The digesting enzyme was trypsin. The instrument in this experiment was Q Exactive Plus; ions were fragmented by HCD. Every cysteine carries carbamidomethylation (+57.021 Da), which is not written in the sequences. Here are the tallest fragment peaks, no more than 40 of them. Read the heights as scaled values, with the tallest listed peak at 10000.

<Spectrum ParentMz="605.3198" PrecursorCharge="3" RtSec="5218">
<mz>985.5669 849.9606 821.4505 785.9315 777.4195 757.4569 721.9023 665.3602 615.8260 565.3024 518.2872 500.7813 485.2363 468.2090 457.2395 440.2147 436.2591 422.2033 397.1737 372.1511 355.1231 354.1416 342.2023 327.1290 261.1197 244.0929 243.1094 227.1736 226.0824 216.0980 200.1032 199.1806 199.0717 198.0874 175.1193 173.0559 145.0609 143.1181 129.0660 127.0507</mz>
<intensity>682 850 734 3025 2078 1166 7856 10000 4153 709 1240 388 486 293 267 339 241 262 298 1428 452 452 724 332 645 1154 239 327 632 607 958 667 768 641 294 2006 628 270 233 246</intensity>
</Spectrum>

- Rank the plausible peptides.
  N(deam)GAQIVTEELEALNRR
Confidence: confident

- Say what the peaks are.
  - y1, 175.1193
- y7++, 436.2591
- y8++, 500.7813
- y9++, 565.3024
- y10++, 615.8260
- y11++, 665.3602
- y12++, 721.9023
- y13++, 785.9315
- y14++, 821.4505
- y15++, 849.9606
- b2, 173.0559
- b3, 244.0929
- b4, 372.1511
- b5, 485.2363
- y13-NH3++, 777.4195
- b3-H2O, 226.0824
- b4-H2O, 354.1416
- b4-NH3, 355.1231
- b5-NH3, 468.2090
- a2, 145.0609
- a3, 216.0980
- a5, 457.2395
- int GA, 129.0660
- int AQ, 200.1032